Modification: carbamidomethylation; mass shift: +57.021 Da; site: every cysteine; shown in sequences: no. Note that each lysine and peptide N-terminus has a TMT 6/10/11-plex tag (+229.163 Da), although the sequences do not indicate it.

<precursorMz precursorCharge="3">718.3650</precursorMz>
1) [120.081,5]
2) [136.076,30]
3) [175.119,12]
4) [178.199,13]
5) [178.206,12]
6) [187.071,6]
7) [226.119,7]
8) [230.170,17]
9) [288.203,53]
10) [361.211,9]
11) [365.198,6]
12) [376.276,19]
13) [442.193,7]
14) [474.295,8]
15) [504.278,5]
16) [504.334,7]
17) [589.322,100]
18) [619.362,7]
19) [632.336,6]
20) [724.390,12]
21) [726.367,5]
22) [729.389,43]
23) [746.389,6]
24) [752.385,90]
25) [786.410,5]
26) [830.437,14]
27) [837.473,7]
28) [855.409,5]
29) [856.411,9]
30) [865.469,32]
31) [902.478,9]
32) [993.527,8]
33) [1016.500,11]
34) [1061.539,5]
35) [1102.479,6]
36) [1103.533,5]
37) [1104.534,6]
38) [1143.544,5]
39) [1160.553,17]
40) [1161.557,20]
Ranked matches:
* MLDYLQGSGETPQTDIR, probability 0.99
Modified residues: only the fixed ones
Elemental formula: C89[13C]4H150N23[15N]O32S
Calculated mass: 2152.0673 Da
Error: +2.7 ppm
Explained intensity: 82%
Bonds covered: 14 of 16
Protein match: Neutral alpha-glucosidase AB (Ganab, Q8BHN3)
Position in protein: 338-354
Taxon: Mus musculus
Residues whose order the peaks leave open: G9-E10, T14-D15
Fragment ions: imm. Y at 136.076, y(1) at 175.119, internal GE at 187.071, internal PQ at 226.119, intact tag at 230.170, y(2) at 288.203, b(1) at 361.211, y(6)++ at 365.198, internal PQTD at 442.193, b(2) at 474.295, y(4) at 504.278, b(3) at 589.322, y(5) at 632.336, a(4) at 724.390, y(6) at 729.389, b(4) at 752.385, y(7) at 830.437, a(5) at 837.473, b(5) at 865.469, b(6) at 993.527, y(9) at 1016.500, y(10) at 1103.533, y(10) iso1 at 1104.534, y(11) at 1160.553, y(11) iso1 at 1161.557

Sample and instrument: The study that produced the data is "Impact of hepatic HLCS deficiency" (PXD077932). Derived from Mus musculus. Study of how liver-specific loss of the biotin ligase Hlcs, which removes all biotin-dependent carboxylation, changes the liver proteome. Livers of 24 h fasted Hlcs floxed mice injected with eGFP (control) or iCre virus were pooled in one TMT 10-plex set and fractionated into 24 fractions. Experimental condition: run type: fraction series; material: liver; genotype: Hlcs floxed; time: 24 h fasted; tmt mix: eGFP-injected control and iCre-injected Hlcs liver knockout; fraction: 3. Protein cleavage by trypsin. Precursors were fragmented using HCD; instrument: Orbitrap Fusion Lumos.